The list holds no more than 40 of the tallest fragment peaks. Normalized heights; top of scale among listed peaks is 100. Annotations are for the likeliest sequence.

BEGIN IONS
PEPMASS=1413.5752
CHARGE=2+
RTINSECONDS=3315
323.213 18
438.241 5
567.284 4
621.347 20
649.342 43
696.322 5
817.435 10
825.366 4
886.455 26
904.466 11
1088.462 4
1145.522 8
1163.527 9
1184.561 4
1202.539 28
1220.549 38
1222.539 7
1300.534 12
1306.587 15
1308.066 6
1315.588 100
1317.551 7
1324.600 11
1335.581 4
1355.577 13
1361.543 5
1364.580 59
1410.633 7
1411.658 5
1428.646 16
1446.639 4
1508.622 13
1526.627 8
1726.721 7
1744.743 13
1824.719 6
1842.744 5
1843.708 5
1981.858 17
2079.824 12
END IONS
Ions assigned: 1364.580 p-H3PO4(2+); 649.342 b8; 1202.539 y12-H3PO4; 886.455 b11-H3PO4; 621.347 a8; 323.213 y3; 1428.646 b17-H3PO4; 1744.743 y18-H3PO4; 1508.622 b17-H2O; 1300.534 y12; 2079.824 y21-H3PO4; 817.435 b10; 1526.627 b17; 1145.522 y11-H3PO4; 1317.551 y13-H3PO4; 1824.719 y18-H2O; 438.241 y4; 696.322 y6; 567.284 y5; 825.366 y7
Candidate: AAAAGLGHPAS(+79.97)PGGSEDGPPGS(+79.97)EEEDAAR(+6.02)
Chance of being right: 0.55
Other candidates: AAAAGLGHPAS(+79.97)PGGS(+79.97)EDGPPGSEEEDAAR(+6.02) [0.15]; AAAAGLGHPASPGGS(+79.97)EDGPPGS(+79.97)EEEDAAR(+6.02) [0.15]

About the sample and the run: Taxon: Homo sapiens. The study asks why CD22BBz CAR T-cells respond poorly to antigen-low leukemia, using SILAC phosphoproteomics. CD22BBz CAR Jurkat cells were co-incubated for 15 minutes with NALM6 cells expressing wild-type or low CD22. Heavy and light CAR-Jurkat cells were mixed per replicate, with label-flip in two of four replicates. Digest: trypsin. Fragmentation by HCD; spectra measured on Q Exactive HF-X.